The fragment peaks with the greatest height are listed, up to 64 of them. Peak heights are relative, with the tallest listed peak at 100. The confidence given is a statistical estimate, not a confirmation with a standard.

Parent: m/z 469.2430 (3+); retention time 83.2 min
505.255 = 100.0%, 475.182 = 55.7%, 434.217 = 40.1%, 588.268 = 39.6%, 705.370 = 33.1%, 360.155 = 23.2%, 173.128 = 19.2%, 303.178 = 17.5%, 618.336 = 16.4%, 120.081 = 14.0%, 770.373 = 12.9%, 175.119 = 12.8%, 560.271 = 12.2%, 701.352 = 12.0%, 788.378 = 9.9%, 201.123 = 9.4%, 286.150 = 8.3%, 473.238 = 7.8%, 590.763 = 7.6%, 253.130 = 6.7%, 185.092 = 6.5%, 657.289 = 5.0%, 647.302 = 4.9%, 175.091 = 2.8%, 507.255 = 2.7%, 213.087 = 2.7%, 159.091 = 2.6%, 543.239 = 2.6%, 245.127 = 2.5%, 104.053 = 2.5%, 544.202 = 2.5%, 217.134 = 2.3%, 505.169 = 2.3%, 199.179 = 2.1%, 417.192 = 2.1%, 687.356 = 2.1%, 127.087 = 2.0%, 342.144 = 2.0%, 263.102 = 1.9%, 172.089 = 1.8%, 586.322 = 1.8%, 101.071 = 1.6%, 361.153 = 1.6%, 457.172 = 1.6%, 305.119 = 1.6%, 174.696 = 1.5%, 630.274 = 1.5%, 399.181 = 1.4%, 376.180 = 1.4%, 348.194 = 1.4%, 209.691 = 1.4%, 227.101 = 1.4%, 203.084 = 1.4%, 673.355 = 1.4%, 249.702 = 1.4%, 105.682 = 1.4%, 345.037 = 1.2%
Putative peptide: DPFDIISIAMQR
Match confidence: very high
PTMs: none
Chemical formula: C62H100N16O19S
Explained intensity: 90%
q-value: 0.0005
From protein: GPR158/179 extracellular domain-containing protein (PSYICH_LOCUS1211, A0A9P0G4M8)
Organism: Psylliodes chrysocephalus
Precursor neutral mass: 1404.707 Da
Peaks accounted for:
505.255: y4
475.182: b4
434.217: y3
588.268: b5
705.370: y6
360.155: b3
173.128: int. IS-CO
303.178: y2
618.336: y5
120.081: Imm-F
770.373: b7-H2O
175.119: y1
560.271: a5
701.352: b6
788.378: b7
201.123: int. IS
286.150: y2-NH3
473.238: int. PFDI
253.130: y4++
185.092: a2
175.091: int. AM-CO
213.087: b2
245.127: int. PF
104.053: Imm-M
217.134: int. PF-CO
417.192: y3-NH3
687.356: y6-H2O
342.144: b3-H2O
263.102: int. FD
586.322: int. PFDII
101.071: Imm-Q
457.172: b4-H2O
203.084: int. AM
673.355: a6

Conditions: The sample is from Psylliodes chrysocephalus. The sample: material: whole body, adult females (pool of 4). Digestion was done with trypsin. Instrument: Q Exactive; fragmentation: HCD.